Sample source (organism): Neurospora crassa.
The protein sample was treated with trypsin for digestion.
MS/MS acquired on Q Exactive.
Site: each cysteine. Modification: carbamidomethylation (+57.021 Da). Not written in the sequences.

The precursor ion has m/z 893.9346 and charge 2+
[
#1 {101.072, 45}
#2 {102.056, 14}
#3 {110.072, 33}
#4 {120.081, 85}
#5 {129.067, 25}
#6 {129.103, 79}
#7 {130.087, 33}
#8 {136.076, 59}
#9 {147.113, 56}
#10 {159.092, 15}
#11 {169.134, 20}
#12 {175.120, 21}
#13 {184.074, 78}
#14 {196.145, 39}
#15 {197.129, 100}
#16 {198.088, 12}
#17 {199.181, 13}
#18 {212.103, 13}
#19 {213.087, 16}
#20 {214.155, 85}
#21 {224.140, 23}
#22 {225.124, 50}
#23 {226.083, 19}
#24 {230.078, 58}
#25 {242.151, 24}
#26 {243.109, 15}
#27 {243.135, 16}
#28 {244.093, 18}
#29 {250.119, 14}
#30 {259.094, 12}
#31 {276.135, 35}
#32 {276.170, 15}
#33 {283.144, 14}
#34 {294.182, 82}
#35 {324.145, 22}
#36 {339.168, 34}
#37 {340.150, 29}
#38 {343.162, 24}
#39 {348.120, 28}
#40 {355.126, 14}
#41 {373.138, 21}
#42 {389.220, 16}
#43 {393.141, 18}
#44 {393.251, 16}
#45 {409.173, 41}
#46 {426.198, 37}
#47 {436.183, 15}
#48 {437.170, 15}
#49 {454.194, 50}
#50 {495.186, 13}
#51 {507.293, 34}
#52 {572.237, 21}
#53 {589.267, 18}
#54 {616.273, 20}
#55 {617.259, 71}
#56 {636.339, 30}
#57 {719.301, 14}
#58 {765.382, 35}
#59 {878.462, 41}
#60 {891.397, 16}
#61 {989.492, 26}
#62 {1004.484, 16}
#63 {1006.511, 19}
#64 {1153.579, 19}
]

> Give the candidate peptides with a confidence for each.
QLDNYFQLEENVFK
Confidence: confident
Runners-up: none found

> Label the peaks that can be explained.
147.113	y1
294.182	y2
393.251	y3
507.293	y4
636.339	y5
765.382	y6
878.462	y7
1006.511	y8
1153.579	y9
242.151	b2
129.103	y1-H2O
130.087	y1-NH3
276.170	y2-H2O
989.492	y8-NH3
224.140	b2-H2O
225.124	b2-NH3
339.168	b3-H2O
340.150	b3-NH3
454.194	b4-NH3
616.273	b5-H2O
617.259	b5-NH3
891.397	b7-H2O
1004.484	b8-H2O
101.072	a1
214.155	a2
226.083	internal-EN-H2O
230.078	internal-DN
243.135	internal-LE
244.093	internal-EN
259.094	internal-EE
276.135	internal-FQ
343.162	internal-LDN
355.126	internal-EEN-H2O
373.138	internal-EEN
389.220	internal-FQL
393.141	internal-DNY
102.056	E immonium
120.081	F immonium
136.076	Y immonium

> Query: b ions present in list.
b2.

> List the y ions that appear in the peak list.
y1, y2, y3, y4, y5, y6, y7, y8 and y9.